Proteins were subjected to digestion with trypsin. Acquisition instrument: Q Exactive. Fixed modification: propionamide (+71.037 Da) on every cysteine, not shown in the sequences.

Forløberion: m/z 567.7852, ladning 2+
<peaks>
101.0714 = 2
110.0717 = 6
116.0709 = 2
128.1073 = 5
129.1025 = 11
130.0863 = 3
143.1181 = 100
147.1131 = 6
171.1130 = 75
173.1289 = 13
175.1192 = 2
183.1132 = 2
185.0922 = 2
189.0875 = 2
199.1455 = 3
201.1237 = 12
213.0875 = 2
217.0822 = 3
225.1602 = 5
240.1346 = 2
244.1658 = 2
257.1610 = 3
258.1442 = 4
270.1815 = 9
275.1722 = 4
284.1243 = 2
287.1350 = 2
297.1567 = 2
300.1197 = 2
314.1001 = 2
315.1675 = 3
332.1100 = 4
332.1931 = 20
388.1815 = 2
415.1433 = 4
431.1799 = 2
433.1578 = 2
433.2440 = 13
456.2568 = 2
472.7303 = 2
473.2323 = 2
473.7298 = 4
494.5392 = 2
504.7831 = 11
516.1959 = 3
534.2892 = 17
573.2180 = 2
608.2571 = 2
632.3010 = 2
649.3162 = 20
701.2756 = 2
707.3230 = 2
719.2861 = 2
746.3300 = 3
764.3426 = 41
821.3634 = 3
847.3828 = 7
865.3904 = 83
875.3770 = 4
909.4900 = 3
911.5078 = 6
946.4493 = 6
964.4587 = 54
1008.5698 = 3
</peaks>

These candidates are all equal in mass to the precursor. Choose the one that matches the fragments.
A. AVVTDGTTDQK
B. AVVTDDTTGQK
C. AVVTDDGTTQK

Answer: B (AVVTDDTTGQK). b and y ion matches: 8 for A, 11 for B and 9 for C.

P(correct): 0.99
Peak identities: {"a2": 143.1181, "y8": 865.3904, "b2": 171.1130, "y9": 964.4587, "y7": 764.3426, "y6": 649.3162, "y3": 332.1931, "y5": 534.2892, "int(VT-CO)": 173.1289, "y4": 433.2440, "int(VT)": 201.1237, "y1-H2O": 129.1025, "b3": 270.1815, "y8-H2O": 847.3828, "y1": 147.1131, "y9-H2O": 946.4493, "int(TDD)": 332.1100, "y2": 275.1722, "y2-NH3": 258.1442, "y9-H2O^2+": 473.7298, "y2-H2O": 257.1610, "y1-NH3": 130.0863, "int(TD)": 217.0822, "y3-NH3": 315.1675, "int(VV)": 199.1455, "y7-H2O": 746.3300, "Imm-Q": 101.0714, "int(VT-H2O)": 183.1132, "int(VTDD)": 431.1799, "int(TGQ)": 287.1350, "int(TD-CO)": 189.0875, "int(TDDT)": 433.1578, "int(TDD-H2O)": 314.1001, "int(TTGQ)": 388.1815}